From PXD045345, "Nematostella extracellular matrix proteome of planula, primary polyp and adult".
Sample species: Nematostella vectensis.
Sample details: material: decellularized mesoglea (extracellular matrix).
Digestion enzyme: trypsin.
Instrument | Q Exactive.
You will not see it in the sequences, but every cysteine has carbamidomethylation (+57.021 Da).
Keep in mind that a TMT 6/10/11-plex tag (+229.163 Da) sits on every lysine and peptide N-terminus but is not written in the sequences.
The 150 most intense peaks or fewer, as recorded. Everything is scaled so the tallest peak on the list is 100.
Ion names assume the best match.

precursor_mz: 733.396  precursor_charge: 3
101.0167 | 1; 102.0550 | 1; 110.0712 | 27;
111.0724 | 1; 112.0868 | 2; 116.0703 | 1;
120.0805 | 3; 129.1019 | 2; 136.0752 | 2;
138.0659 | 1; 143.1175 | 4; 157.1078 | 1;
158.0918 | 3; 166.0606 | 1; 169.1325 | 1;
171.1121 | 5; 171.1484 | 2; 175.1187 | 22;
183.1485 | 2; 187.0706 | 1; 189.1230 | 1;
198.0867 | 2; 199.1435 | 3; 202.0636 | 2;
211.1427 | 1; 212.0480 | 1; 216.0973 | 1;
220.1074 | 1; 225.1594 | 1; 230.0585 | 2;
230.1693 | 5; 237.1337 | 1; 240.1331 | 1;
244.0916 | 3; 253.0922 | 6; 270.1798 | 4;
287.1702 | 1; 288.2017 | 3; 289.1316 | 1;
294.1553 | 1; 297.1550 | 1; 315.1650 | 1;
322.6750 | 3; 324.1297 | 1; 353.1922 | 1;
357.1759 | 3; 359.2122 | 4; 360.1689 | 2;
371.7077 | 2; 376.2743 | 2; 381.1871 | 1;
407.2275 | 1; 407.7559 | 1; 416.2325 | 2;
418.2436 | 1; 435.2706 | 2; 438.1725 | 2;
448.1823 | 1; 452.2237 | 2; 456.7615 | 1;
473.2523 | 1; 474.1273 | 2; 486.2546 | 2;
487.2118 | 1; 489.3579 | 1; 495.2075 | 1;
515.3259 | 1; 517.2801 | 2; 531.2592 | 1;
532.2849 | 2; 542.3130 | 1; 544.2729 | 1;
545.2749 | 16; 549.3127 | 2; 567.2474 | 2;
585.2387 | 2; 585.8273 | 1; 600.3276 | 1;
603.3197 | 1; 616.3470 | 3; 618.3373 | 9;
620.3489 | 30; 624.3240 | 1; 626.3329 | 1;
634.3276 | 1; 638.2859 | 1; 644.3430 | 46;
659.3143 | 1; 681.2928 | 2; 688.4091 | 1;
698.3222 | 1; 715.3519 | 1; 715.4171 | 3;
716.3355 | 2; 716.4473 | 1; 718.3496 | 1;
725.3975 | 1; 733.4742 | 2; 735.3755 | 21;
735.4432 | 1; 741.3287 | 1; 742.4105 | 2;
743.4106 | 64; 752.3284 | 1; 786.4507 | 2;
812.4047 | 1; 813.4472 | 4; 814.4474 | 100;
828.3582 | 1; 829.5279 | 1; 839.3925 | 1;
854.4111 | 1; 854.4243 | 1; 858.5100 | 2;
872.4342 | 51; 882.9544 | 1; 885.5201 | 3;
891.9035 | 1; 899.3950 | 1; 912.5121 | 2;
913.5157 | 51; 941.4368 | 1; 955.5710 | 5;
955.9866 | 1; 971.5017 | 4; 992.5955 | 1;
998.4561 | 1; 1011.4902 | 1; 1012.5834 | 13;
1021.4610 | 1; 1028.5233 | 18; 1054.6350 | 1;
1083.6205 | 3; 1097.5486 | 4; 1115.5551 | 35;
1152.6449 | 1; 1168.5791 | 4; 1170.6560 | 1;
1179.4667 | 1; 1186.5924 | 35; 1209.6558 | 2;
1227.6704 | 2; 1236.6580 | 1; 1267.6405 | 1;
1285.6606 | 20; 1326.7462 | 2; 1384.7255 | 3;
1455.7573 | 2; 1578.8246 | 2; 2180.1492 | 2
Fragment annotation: 175.1187 [y1], 288.2017 [y2], 435.2706 [y3], 549.3127 [y4], 620.3489 [y5], 735.3755 [y6], 872.4342 [y7], 971.5017 [y8], 486.2546 [y8²⁺], 1028.5233 [y9], 1115.5551 [y10], 1186.5924 [y11], 1285.6606 [y12], 1384.7255 [y13], 1455.7573 [y14], 359.2122 [b1], 416.2325 [b2], 545.2749 [b3], 644.3430 [b4], 743.4106 [b5], 814.4474 [b6], 913.5157 [b7], 1012.5834 [b8], 1083.6205 [b9], 1170.6560 [b10], 1227.6704 [b11], 1326.7462 [b12], 1578.8246 [b14], 955.9866 [b17²⁺], 157.1078 [y1-H2O], 158.0918 [y1-NH3], 418.2436 [y3-NH3], 532.2849 [y4-NH3], 603.3197 [y5-NH3], 718.3496 [y6-NH3], 854.4243 [y7-H2O], 1011.4902 [y9-NH3], 1097.5486 [y10-H2O], 1168.5791 [y11-H2O], 1267.6405 [y12-H2O], 634.3276 [y12-H2O²⁺], 626.3329 [b4-H2O], 725.3975 [b5-H2O], 1152.6449 [b10-H2O], 1209.6558 [b11-H2O], 517.2801 [a3], 616.3470 [a4], 715.4171 [a5], 786.4507 [a6], 885.5201 [a7], 143.1175 [int. VA-CO], 171.1121 [int. VA], 171.1484 [int. VV-CO], 187.0706 [int. GE], 198.0867 [int. ASG-H2O], 199.1435 [int. VV], 216.0973 [int. ASG], 237.1337 [int. VH], 253.0922 [int. HD], 270.1798 [int. VVA], 294.1553 [int. GVH], 315.1650 [int. VASG], 324.1297 [int. HDA], 381.1871 [int. SGVH], 438.1725 [int. HDAN], 448.1823 [int. DANF], 102.0550 [Imm-E], 110.0712 [Imm-H], 112.0868 [Imm-R-NH3], 120.0805 [Imm-F], 230.1693 [intact tag]
Possible identities: {"EGEVVAVVASGVHDANFLR": "99%"}
Elemental formula: C94[13C]4H157N26[15N]O30 | Calculated monoisotopic mass: 2197.1694 Da | Intensity explained: 86% | Bonds covered: 18 of 18 | From protein: Cation-transporting P-type ATPase N-terminal domain-containing protein (NEMVEDRAFT_v1g182548, A7RVV7) | Observed mass: 2197.166 Da | Order taken from the database: none